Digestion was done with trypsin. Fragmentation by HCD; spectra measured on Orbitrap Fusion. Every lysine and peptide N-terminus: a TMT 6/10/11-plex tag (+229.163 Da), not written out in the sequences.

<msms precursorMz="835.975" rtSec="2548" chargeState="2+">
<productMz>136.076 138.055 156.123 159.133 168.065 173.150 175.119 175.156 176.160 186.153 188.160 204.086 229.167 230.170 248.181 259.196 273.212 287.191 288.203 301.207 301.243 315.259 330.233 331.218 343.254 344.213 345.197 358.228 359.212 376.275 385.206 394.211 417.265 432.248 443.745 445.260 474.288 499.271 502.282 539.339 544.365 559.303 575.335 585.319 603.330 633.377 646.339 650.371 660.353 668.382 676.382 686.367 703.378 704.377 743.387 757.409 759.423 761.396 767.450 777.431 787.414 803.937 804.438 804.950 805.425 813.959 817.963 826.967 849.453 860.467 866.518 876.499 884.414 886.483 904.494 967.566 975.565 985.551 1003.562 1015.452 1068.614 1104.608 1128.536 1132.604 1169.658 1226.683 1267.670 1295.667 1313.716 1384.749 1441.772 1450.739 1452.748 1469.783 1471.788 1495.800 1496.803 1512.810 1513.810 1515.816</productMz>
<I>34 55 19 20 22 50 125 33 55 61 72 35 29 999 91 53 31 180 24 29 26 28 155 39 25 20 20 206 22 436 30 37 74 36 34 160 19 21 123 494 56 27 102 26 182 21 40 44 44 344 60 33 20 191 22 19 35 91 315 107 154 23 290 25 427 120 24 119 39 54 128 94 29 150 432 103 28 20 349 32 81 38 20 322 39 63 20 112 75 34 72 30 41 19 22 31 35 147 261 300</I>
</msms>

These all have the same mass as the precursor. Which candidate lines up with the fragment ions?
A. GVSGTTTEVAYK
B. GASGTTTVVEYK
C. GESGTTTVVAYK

B

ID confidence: 0.99
Interpreted peaks: 136.076 is imm Y; 230.170 is intact tag; 259.196 is a1; 287.191 is b1; 330.233 is a2; 358.228 is b2; 376.275 is y1; 417.265 is a3; 445.260 is b3; 474.288 is a4; 502.282 is b4; 539.339 is y2; 575.335 is a5; 585.319 is b5-18; 603.330 is b5; 650.371 is y3-18; 668.382 is y3; 676.382 is a6; 686.367 is b6-18; 704.377 is b6; 767.450 is y4; 777.431 is a7; 787.414 is b7-18; 805.425 is b7; 826.967 is precursor-18^2; 866.518 is y5; 876.499 is a8; 886.483 is b8-18; 904.494 is b8; 967.566 is y6; 975.565 is a9; 985.551 is b9-18; 1003.562 is b9; 1068.614 is y7; 1104.608 is a10; 1132.604 is b10; 1169.658 is y8; 1226.683 is y9; 1267.670 is a11; 1295.667 is b11; 1313.716 is y10; 1384.749 is y11
Probably co-isolated: AMHEGEMLPAK (2+, m/z 836.45): 432.248 is b2; 544.365 is y3; 884.414 is b6; 1015.452 is b7; 1128.536 is b8